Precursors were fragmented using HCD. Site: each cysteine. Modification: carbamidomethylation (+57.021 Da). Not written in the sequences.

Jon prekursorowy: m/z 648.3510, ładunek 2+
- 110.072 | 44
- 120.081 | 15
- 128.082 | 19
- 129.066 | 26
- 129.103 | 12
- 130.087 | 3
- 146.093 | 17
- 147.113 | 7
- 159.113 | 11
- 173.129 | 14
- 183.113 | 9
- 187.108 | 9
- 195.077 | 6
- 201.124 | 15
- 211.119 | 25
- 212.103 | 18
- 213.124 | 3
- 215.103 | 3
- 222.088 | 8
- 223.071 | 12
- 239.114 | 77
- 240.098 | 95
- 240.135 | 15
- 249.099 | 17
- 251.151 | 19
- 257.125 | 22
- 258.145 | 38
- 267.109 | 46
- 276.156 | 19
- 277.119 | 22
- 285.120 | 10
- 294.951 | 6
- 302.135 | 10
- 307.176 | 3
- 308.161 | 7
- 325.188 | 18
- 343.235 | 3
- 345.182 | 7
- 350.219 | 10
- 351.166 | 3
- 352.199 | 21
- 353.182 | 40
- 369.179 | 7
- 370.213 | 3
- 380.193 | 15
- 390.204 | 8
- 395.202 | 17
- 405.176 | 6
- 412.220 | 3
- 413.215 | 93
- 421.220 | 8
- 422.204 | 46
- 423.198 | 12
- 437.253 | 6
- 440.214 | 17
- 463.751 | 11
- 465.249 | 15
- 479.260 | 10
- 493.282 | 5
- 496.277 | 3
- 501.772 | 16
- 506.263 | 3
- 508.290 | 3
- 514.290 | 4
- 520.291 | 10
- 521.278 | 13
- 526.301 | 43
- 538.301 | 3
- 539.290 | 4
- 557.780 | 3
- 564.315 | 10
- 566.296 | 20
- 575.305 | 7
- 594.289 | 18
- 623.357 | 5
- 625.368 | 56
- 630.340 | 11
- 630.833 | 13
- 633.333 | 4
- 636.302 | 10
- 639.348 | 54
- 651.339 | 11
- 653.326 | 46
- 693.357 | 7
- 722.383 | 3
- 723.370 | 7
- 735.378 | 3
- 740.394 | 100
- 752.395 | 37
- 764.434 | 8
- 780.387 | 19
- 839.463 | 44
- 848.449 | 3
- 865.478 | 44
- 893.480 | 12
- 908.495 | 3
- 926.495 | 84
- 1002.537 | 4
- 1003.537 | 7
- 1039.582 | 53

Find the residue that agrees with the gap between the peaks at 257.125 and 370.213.
The two peaks differ by 113.088; this matches leucine or isoleucine (L/I), residue mass 113.084.

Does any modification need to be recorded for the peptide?
No modification to report.

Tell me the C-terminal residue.
Lysine, K.

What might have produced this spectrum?
QQLSVDVLHEK [almost certain, 99%]

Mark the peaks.
740.39 is y6, 240.10 is b2-17, 413.22 is y3, 926.50 is y8, 239.11 is b2-18, 625.37 is y5, 639.35 is precursor-18^2+, 1039.58 is y9, 267.11 is int. HE, 653.33 is b6-18, 839.46 is y7, 865.48 is b8-18, 110.07 is H immonium, 526.30 is y4, 353.18 is b3-17, 258.15 is y2-18, 752.40 is b7-18, 257.13 is b2, 352.20 is b3-18, 566.30 is b10-18^2+, 276.16 is y2, 251.15 is int. LH, 440.21 is b4-17, 395.20 is y3-18, 249.10 is int. HE-18, 501.77 is b9-18^2+, 201.12 is int. LS, 380.19 is int. LHE, 465.25 is int. DVLH, 173.13 is int. LS-28, 129.10 is y1-18, 463.75 is y8^2+, 159.11 is int. SV-28, 479.26 is int. VLHE, 520.29 is y9^2+, 302.14 is int. SVD, 350.22 is int. VLH, 183.11 is int. LS-18, 187.11 is int. SV, 575.31 is b10^2+, 147.11 is y1, 723.37 is y6-17, 1002.54 is b9-18, 508.29 is y4-18, 722.38 is y6-18, 538.30 is b5-18, 130.09 is y1-17, 215.10 is int. VD, 370.21 is b3

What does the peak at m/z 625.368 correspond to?
At m/z 625.368 the ion is y5, which denotes the last 5 residues (VLHEK), charge 1+.

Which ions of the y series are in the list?
y1, y2, y3, y4, y5, y6, y7, y8 and y9.

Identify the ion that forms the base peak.
Peak m/z 740.394 -> y6: the last 6 residues (DVLHEK), charge 1+.